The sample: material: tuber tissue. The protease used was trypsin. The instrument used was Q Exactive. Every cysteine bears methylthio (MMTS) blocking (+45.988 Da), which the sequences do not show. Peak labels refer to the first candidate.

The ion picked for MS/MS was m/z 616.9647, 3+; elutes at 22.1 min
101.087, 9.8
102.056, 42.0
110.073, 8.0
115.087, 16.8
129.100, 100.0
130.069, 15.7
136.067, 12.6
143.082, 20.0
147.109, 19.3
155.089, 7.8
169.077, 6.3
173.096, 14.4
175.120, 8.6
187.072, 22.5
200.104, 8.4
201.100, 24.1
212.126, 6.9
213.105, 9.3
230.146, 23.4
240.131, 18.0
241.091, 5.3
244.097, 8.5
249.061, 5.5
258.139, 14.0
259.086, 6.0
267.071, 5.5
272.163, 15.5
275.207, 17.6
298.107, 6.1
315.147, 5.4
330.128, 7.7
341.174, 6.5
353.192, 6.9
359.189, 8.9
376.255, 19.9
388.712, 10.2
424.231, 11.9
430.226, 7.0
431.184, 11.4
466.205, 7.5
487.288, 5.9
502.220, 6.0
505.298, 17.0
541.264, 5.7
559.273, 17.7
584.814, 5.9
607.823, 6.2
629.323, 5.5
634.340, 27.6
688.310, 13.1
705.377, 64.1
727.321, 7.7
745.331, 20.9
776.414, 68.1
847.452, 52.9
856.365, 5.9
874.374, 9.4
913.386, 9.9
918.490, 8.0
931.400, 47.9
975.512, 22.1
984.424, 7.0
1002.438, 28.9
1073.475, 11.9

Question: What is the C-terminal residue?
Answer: Lysine (K).

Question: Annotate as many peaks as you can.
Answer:
- y7, 776.414
- y6, 705.377
- y8, 847.452
- b9, 931.400
- immonium E, 102.056
- b10, 1002.438
- y5, 634.340
- EG internal, 187.072
- y10, 975.512
- b7, 745.331
- AA internal, 143.082
- y3, 376.255
- b2-H2O, 240.131
- b5, 559.273
- y2, 275.207
- y4, 505.298
- AA-CO internal, 115.087
- b6, 688.310
- b11, 1073.475
- y8 2+, 424.231
- y7 2+, 388.712
- b9-H2O, 913.386
- b8, 874.374
- b3, 359.189
- GAA internal, 200.104
- y9, 918.490
- b7-H2O, 727.321
- AEE internal, 330.128
- b9 2+, 466.205
- b10-H2O, 984.424
- b4, 430.226
- y6 2+, 353.192
- y4-H2O, 487.288
- b8-H2O, 856.365
- b5-H2O, 541.264

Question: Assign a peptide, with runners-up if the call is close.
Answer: KETAEEGEGAAAAEETKK
Confidence: 99%

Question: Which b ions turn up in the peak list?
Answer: b3, b4, b5, b6, b7, b8, b9, b10 and b11.

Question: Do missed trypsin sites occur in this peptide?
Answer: The number of missed sites is 2: after K1 and K17.

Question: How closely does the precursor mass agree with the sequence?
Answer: With a calculated m/z of 616.9656, the error comes to -1.4 ppm.